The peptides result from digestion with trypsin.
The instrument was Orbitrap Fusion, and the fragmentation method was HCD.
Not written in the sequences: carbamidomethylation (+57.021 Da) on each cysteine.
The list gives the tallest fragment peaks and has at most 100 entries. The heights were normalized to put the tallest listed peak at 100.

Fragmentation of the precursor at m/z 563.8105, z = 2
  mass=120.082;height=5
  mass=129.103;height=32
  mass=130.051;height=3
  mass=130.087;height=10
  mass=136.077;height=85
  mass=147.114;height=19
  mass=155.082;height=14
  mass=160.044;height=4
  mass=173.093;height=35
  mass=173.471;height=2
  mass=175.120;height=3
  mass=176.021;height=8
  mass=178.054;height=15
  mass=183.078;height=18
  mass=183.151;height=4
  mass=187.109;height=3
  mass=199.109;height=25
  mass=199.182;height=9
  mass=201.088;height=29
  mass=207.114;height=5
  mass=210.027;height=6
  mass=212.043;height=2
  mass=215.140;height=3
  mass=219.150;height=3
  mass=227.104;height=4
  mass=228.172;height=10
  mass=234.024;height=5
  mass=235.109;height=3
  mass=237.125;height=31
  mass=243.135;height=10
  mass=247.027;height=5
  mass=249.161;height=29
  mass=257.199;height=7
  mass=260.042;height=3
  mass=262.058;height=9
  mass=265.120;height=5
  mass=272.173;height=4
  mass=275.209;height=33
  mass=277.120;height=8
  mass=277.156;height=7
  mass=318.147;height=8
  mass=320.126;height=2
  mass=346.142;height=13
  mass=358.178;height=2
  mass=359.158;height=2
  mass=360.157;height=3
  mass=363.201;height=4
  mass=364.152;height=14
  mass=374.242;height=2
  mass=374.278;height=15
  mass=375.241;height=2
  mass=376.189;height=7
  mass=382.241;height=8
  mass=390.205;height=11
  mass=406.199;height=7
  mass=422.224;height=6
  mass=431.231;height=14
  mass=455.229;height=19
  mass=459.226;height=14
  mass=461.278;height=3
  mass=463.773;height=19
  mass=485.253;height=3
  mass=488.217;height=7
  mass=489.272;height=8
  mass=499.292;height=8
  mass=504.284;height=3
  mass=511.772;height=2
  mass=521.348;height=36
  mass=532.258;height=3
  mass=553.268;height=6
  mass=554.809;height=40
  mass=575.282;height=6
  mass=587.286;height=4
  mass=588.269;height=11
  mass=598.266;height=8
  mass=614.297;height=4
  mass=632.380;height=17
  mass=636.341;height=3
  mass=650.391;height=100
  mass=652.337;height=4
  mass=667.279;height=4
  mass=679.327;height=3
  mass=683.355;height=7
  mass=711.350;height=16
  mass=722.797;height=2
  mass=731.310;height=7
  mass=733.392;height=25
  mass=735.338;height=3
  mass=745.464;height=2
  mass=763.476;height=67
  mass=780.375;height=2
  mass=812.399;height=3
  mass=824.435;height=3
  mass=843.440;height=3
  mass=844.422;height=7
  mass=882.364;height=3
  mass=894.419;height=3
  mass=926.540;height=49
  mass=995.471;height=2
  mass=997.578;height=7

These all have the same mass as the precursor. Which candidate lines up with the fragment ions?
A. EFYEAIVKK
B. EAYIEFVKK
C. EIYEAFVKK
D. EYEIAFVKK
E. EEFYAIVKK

B, sequence EAYIEFVKK. b and y ions matched to peaks: 6 for A, 13 for B, 8 for C, 6 for D and 5 for E.

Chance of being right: 99%
Annotated peaks: immonium F = 120.08, y1-H2O = 129.10, y1-NH3 = 130.09, immonium Y = 136.08, y1 = 147.11, a2 = 173.09, b2-H2O = 183.08, b2 = 201.09, int(AY-CO) = 207.11, int(IE-CO) = 215.14, int(VK) = 228.17, int(AY) = 235.11, int(IE) = 243.14, int(YI-CO) = 249.16, y2-H2O = 257.20, y2 = 275.21, int(EF) = 277.12, int(YI) = 277.16, b3-H2O = 346.14, int(EFV-H2O) = 358.18, b3 = 364.15, y3 = 374.28, int(FVK) = 375.24, int(EFV) = 376.19, y6^2 = 382.24, int(IEF) = 390.21, int(YIE) = 406.20, b4-H2O = 459.23, y7^2 = 463.77, int(IEFV) = 489.27, y8^2 = 499.29, int(EFVK) = 504.28, y4 = 521.35, int(YIEF) = 553.27, precursor-H2O^2 = 554.81, b5-H2O = 588.27, y5-H2O = 632.38, y5 = 650.39, b6-H2O = 735.34, y6-H2O = 745.46, y6 = 763.48, y7 = 926.54, y8 = 997.58
Another precursor seems to contribute: MTNTFMEPR (2+, m/z 563.75): y1 = 175.12, y2 = 272.17, y4 = 532.26, y5 = 679.33, y6 = 780.38, y7 = 894.42, y8 = 995.47